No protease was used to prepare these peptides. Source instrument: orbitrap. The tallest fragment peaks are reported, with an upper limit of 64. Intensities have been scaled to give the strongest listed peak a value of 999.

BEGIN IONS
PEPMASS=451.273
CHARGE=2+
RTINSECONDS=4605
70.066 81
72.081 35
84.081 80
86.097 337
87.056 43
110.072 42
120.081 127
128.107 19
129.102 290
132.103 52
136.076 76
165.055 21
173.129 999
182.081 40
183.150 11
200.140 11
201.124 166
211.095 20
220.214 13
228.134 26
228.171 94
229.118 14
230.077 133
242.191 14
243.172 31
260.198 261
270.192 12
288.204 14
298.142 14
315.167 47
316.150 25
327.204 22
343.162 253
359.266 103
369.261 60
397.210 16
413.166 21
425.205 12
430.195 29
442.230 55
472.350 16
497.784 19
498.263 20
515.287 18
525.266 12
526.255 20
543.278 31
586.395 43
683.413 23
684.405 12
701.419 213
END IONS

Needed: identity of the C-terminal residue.
Leucine or isoleucine (L/I)

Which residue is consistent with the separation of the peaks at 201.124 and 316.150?
The observed gap, 115.026, agrees with the residue mass of aspartate (D), 115.027.

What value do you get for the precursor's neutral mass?
Take the m/z, subtract 1.00728, multiply what remains by 2, and you get 900.531 Da.

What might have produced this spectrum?
1. SLDNIVKL, 0.99

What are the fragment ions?
173.129 a(2); 86.097 Imm-L/I; 260.198 y(2); 343.162 int(LDN); 701.419 y(6); 201.124 b(2); 230.077 int(DN); 359.266 y(3); 228.171 int(VK); 84.081 Imm-K-NH3; 442.230 int(DNIV); 132.103 y(1); 87.056 Imm-N; 586.395 y(5); 72.081 Imm-V; 543.278 b(5); 243.172 y(2)-NH3; 430.195 b(4); 228.134 int(NI); 316.150 b(3); 683.413 y(6)-H2O; 327.204 int(NIV); 413.166 b(4)-NH3; 526.255 b(5)-NH3; 515.287 a(5); 472.350 y(4); 298.142 b(3)-H2O; 229.118 int(LD); 525.266 b(5)-H2O; 200.140 int(NI-CO)

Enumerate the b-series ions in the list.
b2, b3, b4 and b5.

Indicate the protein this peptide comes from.
Ribosome biogenesis protein WDR12 (WDR12, Q9GZL7), residues 362 to 369.

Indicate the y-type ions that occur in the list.
y1, y2, y3, y4, y5 and y6.

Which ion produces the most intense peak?
The peak at m/z 173.129 is assigned to a(2), which represents the first 2 residues (SL), charge 1+, minus CO.